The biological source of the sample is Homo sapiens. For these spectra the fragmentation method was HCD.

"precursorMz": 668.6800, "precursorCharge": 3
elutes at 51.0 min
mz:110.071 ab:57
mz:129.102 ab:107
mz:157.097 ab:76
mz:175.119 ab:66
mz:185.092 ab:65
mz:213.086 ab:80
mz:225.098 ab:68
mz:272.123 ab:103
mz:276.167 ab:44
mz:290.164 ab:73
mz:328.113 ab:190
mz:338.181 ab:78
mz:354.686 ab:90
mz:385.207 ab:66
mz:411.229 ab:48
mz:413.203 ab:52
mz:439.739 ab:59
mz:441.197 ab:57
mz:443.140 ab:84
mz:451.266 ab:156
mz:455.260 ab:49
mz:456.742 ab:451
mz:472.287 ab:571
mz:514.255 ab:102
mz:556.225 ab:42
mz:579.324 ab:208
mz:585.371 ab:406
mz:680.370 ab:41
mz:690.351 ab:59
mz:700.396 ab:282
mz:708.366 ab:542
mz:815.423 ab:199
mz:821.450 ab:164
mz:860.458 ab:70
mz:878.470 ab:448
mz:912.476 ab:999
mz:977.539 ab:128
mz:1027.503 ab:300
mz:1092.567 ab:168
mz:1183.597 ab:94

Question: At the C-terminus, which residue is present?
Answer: Arginine (R).

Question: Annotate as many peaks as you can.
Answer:
175.12 → y_1 +R
276.17 → y_2 +T
472.29 → y_4 +PV
585.37 → y_5 +L
700.40 → y_6 +D
815.42 → y_7 +D
912.48 → y_8 +P
456.74 → y_8^2
1027.50 → y_9 +D
514.26 → y_9^2
1183.60 → y_11 +GV
225.10 → b_2 +HS
338.18 → b_3 +L
451.27 → b_4 +L
579.32 → b_5 +Q
290.16 → b_5^2
708.37 → b_6 +E
354.69 → b_6^2
821.45 → b_7 +L
411.23 → b_7^2
878.47 → b_8 +G
439.74 → b_8^2
977.54 → b_9 +V
1092.57 → b_10 +D
455.26 → y_4-17
690.35 → b_6-18
860.46 → b_8-18
680.37 → a_6
129.10 → internal-GV-28
157.10 → internal-GV
185.09 → internal-DP-28
213.09 → internal-DP
272.12 → internal-GVD
328.11 → internal-DPD
385.21 → internal-LGVD
441.20 → internal-PDDL
443.14 → internal-DPDD
110.07 → H immonium

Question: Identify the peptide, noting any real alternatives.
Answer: HSLLQELGVDPDDLPVTR (prob. 90%)

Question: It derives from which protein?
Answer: KICSTOR complex protein ITFG2 (ITFG2, Q969R8), residues 405 to 422.

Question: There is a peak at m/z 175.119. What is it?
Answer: Identity of m/z 175.119: y_1 - the last residue (R), charge 1+.

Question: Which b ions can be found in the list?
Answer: b2, b3, b4, b5, b6, b7, b8, b9 and b10.